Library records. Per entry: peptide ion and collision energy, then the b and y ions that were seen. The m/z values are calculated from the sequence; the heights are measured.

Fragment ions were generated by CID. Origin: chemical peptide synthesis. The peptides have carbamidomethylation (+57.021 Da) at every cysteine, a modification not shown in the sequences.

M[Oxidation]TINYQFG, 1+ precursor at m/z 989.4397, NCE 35
[351.166:3] "y3"
[362.174:5] "b3"
[476.217:13] "b4"
[514.230:4] "y4"
[628.273:17] "y5"
[639.281:66] "b5"
[741.357:11] "y6"
[767.339:73] "b6"
[842.404:1] "y7"
[914.408:100] "b7"

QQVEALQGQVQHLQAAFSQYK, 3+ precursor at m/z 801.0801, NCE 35
[257.124:3] "b2"
[310.176:8] "y2"
[356.193:3] "b3"
[372.190:1] "y6^2+"
[407.708:2] "y7^2+"
[438.235:4] "y3"
[471.738:2] "y8^2+"
[485.235:3] "b4"
[525.267:22] "y4"
[528.280:3] "y9^2+"
[556.273:3] "b5"
[596.809:39] "y10^2+"
[660.838:17] "y11^2+"
[669.357:6] "b6"
[672.335:24] "y5"
[673.844:17] "b12^2+"
[710.373:27] "y12^2+"
[730.386:10] "b13^2+"
[743.372:28] "y6"
[774.402:24] "y13^2+"
[794.416:5] "b14^2+"
[814.409:38] "y7"
[829.934:3] "b15^2+"
[854.437:4] "b8"
[865.453:4] "b16^2+"
[866.942:100] "y15^2+"
[923.484:99] "y16^2+"
[938.987:4] "b17^2+"
[942.468:38] "y8"
[959.003:99] "y17^2+"
[982.495:5] "b9"
[1023.524:77] "y18^2+"
[1046.532:10] "b19^2+"
[1055.552:31] "y9"
[1073.058:52] "y19^2+"
[1081.564:7] "b10"
[1128.064:3] "b20^2+"
[1137.087:2] "y20^2+"
[1192.611:23] "y10"
[1209.622:2] "b11"
[1320.670:7] "y11"
[1419.738:1] "y12"

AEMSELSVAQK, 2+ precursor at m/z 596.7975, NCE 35
[201.087:31] "b2"
[275.171:10] "y2"
[332.127:14] "b3"
[346.208:55] "y3"
[419.159:12] "b4"
[445.277:52] "y4"
[496.758:89] "y9^2+"
[532.309:100] "y5"
[548.202:33] "b5"
[561.279:7] "y10^2+"
[645.393:80] "y6"
[661.286:50] "b6"
[748.318:25] "b7"
[774.436:32] "y7"
[847.387:26] "b8"
[861.468:86] "y8"
[918.424:12] "b9"
[992.508:82] "y9"
[1046.482:28] "b10"

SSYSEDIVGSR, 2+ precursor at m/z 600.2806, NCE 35
[175.071:3] "b2"
[262.151:13] "y2"
[319.172:84] "y3"
[338.135:7] "b3"
[418.241:63] "y4"
[425.167:10] "b4"
[513.249:100] "y9^2+"
[531.325:13] "y5"
[554.209:11] "b5"
[556.765:5] "y10^2+"
[646.352:45] "y6"
[669.236:10] "b6"
[775.394:34] "y7"
[782.320:26] "b7"
[862.427:81] "y8"
[881.389:44] "b8"
[938.410:10] "b9"
[1025.442:31] "b10"

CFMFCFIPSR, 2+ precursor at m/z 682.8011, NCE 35
[262.151:1] "y2"
[308.106:11] "b2"
[359.204:100] "y3"
[439.147:22] "b3"
[472.288:15] "y4"
[529.252:1] "y8^2+"
[586.215:8] "b4"
[602.786:1] "y9^2+"
[619.356:14] "y5"
[746.246:6] "b5"
[779.387:26] "y6"
[893.314:14] "b6"
[926.455:31] "y7"
[1006.398:91] "b7"
[1057.496:25] "y8"
[1103.451:2] "b8"
[1190.483:2] "b9"

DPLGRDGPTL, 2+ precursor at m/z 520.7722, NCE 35
[213.087:8] "b2"
[233.150:2] "y2"
[270.150:1] "b5^2+"
[326.171:31] "b3"
[327.664:5] "b6^2+"
[329.680:2] "y6^2+"
[330.202:15] "y3"
[358.190:1] "y7^2+"
[383.193:5] "b4"
[387.224:6] "y4"
[404.701:10] "b8^2+"
[414.732:34] "y8^2+"
[455.225:84] "b9^2+"
[463.259:24] "y9^2+"
[502.251:34] "y5"
[539.294:20] "b5"
[654.321:15] "b6"
[658.352:10] "y6"
[711.342:24] "b7"
[715.373:100] "y7"
[808.395:1] "b8"
[828.457:21] "y8"
[909.442:13] "b9"

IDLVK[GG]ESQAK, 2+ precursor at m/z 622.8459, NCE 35
[218.150:6] "y2"
[229.118:9] "b2"
[342.202:28] "b3"
[346.208:5] "y3"
[402.714:11] "y6^2+"
[406.729:2] "b6^2+"
[433.241:27] "y4"
[441.271:13] "b4"
[450.245:1] "b7^2+"
[452.248:13] "y7^2+"
[508.790:78] "y8^2+"
[514.275:4] "b8^2+"
[549.793:5] "b9^2+"
[562.283:46] "y5"
[566.304:66] "y9^2+"
[683.409:26] "b5"
[804.421:100] "y6"
[812.451:19] "b6"
[899.483:6] "b7"
[903.489:25] "y7"
[1016.573:10] "y8"
[1027.542:9] "b8"
[1098.579:11] "b9"
[1131.600:4] "y9"